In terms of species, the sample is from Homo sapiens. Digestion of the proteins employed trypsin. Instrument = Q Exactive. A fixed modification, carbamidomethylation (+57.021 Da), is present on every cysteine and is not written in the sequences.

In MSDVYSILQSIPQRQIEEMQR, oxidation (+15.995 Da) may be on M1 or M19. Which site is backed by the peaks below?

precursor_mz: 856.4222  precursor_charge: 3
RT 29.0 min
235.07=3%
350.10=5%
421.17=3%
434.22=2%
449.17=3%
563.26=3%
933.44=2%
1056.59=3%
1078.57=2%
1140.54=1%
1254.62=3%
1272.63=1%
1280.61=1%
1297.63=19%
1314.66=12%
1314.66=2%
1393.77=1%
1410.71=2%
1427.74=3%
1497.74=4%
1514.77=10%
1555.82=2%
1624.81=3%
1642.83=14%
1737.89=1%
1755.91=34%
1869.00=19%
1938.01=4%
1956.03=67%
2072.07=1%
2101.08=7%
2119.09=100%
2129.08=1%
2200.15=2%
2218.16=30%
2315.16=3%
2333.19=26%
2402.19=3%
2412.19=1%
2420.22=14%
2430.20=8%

The ions y14+ at 1755.91, y16+ at 1956.03 and y17+ at 2119.09 fit M1 and not M19. The answer is M1, corresponding to M(ox)SDVYSILQSIPQRQIEEMQR.

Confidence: very strong
Identified fragments: b2+ (235.07); b3+ (350.10); a4+ (421.17); y3+ (434.22); b4+ (449.17); y4+ (563.26); y7+ (933.44); y10-NH3+ (1297.63); y10+ (1314.66); y11-NH3+ (1410.71); y11+ (1427.74); y12-NH3+ (1497.74); y12+ (1514.77); y13-H2O+ (1624.81); y13+ (1642.83); y14-H2O+ (1737.89); y14+ (1755.91); y15+ (1869.00); y16-H2O+ (1938.01); y16+ (1956.03); y17-H2O+ (2101.08); y17+ (2119.09); y18-H2O+ (2200.15); y18+ (2218.16); y19-H2O+ (2315.16); y19+ (2333.19); y20-H2O+ (2402.19); y20+ (2420.22)